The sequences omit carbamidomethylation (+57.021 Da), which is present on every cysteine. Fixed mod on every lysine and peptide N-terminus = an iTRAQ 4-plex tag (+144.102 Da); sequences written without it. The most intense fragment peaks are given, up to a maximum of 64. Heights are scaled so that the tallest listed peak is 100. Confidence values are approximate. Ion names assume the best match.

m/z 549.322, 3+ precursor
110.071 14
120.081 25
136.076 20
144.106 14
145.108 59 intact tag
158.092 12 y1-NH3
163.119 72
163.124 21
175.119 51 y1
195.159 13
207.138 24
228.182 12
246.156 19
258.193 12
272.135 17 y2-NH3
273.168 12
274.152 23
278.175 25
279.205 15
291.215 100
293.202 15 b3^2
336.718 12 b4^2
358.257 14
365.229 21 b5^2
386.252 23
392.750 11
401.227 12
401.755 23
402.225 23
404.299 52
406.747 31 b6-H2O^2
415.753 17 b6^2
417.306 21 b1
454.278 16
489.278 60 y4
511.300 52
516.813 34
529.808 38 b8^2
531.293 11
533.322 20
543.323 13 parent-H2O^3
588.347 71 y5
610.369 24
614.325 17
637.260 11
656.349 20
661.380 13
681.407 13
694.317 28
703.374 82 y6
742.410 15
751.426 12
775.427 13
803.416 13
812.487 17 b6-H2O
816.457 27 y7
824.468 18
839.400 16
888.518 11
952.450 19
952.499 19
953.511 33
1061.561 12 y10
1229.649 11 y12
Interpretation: KPASGTLDVSLNR
Match confidence: confident
Mods: only the fixed ones; Elemental formula: C65[13C]6H124N20[15N]2O22; Bonds covered: 9 of 12; Source protein: COP9 signalosome complex subunit 8 (Cops8, Q8VBV7); Residues: 166-178; Measured neutral mass: 1644.944 Da

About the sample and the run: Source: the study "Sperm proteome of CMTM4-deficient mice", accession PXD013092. The sample was taken from Mus musculus. Cmtm4 knockout mice made by CRISPR-Cas9 show male infertility. Sperm proteins from pooled knockout and wild-type mice were compared by iTRAQ-labelled quantitative proteomics. Proteolysis: trypsin. Instrument of acquisition: Q Exactive.